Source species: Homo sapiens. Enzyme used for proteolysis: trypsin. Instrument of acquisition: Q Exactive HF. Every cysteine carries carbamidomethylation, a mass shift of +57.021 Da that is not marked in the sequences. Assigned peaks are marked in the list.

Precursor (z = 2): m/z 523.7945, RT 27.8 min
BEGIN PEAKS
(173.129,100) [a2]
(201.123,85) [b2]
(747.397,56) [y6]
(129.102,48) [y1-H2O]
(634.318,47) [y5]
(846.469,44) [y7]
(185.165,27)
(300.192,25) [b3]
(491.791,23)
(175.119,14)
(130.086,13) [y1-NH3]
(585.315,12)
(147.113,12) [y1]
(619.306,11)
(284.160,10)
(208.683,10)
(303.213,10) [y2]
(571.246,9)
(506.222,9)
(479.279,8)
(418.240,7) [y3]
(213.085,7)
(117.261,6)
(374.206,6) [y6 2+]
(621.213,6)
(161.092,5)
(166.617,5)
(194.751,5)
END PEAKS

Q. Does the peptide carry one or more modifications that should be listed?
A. No modifications to list.

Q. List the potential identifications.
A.
  SLVLSEDRK, confident

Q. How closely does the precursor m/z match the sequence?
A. The theoretical value, m/z 523.7957, yields a relative error of -2.2 ppm.

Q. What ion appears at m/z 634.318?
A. m/z 634.318 represents y5, namely the last 5 residues (SEDRK), charge 1+.

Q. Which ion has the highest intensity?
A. For m/z 173.129, the assignment is a2: the first 2 residues (SL), charge 1+, minus CO.

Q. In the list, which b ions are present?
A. b2 and b3.